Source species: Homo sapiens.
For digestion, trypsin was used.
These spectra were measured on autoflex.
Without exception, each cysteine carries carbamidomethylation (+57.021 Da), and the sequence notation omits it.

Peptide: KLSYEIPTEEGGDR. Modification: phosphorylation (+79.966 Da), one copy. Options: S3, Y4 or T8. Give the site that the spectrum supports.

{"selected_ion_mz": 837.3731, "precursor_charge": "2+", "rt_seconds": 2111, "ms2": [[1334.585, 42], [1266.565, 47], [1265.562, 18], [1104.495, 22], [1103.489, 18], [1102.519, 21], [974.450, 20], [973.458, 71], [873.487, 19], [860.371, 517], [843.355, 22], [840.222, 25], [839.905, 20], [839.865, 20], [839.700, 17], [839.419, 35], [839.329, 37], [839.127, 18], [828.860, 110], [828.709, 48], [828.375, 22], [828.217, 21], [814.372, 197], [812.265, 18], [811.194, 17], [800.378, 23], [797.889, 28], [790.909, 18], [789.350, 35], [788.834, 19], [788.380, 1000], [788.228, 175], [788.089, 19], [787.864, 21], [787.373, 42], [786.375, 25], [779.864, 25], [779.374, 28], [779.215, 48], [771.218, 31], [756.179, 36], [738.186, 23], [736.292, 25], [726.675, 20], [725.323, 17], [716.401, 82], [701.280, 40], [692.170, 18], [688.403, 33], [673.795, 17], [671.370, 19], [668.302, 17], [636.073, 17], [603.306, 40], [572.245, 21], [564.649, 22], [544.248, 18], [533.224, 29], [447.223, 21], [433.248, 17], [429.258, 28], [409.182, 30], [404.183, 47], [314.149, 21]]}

Supporting ion data: b3 at 409.182 and y11 at 1265.562. Fit: S3, not Y4. S3 fits b6 at 814.372, y8 at 860.371 and y9 at 973.458; the alternative, T8, fails to. Site assignment: S3 (KLS(ph)YEIPTEEGGDR).

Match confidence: confident, 99%
Peaks accounted for: 404.183 y4 | 409.182 b3 | 533.224 y5 | 544.248 a4 | 572.245 b4 | 603.306 b5-98 | 701.280 b5 | 716.401 b6-98 | 786.375 a6 | 788.380 prec-98^2+ | 814.372 b6 | 828.375 prec-18^2+ | 828.860 prec-17^2+ | 843.355 y8-17 | 860.371 y8 | 973.458 y9 | 1102.519 y10 | 1265.562 y11 | 1334.585 y12-98